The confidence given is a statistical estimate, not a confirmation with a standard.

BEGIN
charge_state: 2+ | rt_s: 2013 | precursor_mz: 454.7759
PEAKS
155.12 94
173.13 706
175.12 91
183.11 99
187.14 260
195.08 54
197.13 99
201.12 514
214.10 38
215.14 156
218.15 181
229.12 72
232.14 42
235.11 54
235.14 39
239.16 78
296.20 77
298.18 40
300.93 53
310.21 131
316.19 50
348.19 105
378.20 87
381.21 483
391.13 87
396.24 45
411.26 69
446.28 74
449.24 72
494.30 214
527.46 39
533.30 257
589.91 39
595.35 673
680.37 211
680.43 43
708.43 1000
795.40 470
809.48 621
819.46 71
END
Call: VTITIYAK
ID confidence: 98%
Next best: none found
PTMs: none; Elemental formula: C43H73N9O12; Calculated monoisotopic mass: 907.5379 Da; Mass error: -0.7 ppm; Share of listed intensity explained: 73%; Backbone bonds with an ion: 6 of 7; Precursor neutral mass: 907.537 Da; Order not shown by the fragments: A7-K8
Peak labels: 173.13 (a2), 183.11 (b2-H2O), 187.14 (internal TI-CO), 197.13 (internal TI-H2O), 201.12 (b2), 215.14 (internal TI), 218.15 (y2), 235.11 (internal YA), 296.20 (b3-H2O), 298.18 (y5 2+), 316.19 (internal TIT), 348.19 (internal IYA), 378.20 (internal TIY), 381.21 (y3), 396.24 (y7-H2O 2+), 449.24 (internal TIYA), 494.30 (y4), 595.35 (y5), 708.43 (y6), 809.48 (y7)

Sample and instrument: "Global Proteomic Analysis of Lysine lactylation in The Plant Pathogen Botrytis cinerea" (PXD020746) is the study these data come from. Experimental condition: organism: Botrytis cinerea; strain: B05.10; material: mycelium; genotype: wild type; medium: YEPD; extract: anti-lactyllysine enriched tryptic peptides. Enzyme used for proteolysis: trypsin. The instrument in this experiment was Q Exactive HF; ions were fragmented by HCD.